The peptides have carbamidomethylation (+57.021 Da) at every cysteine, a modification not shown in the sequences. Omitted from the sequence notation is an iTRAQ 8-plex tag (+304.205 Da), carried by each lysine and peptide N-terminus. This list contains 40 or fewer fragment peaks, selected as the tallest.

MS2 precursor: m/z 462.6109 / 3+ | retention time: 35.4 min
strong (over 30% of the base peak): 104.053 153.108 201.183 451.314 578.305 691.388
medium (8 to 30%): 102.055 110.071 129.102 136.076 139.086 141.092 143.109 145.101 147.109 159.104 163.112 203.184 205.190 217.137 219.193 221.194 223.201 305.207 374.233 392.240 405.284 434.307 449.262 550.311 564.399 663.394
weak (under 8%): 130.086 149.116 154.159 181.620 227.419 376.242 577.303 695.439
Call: SGELMIK
P(correct): 0.99
Molecular formula: C47[13C]14H108N14[15N]2O17S
Theoretical neutral mass: 1384.8209 Da
Mass error: -7.3 ppm
Cleavages seen: 6 of 6
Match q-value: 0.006
Precursor neutral mass: 1384.811 Da
Order not fixed by the main ion series: none
Peak assignments: 102.055 = imm. E | 104.053 = imm. M | 392.240 = b1 | 449.262 = b2 | 451.314 = y1 | 550.311 = a3 | 564.399 = y2 | 578.305 = b3 | 663.394 = a4 | 691.388 = b4 | 695.439 = y3

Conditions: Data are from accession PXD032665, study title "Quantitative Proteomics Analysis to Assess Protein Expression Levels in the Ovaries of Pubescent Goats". The sample comes from Capra hircus. Conditions of this sample: strain: Anhui white goat; material: ovary; itraq mix: prepubertal and pubertal ovaries. The digesting enzyme was trypsin. Recorded on Q Exactive HF.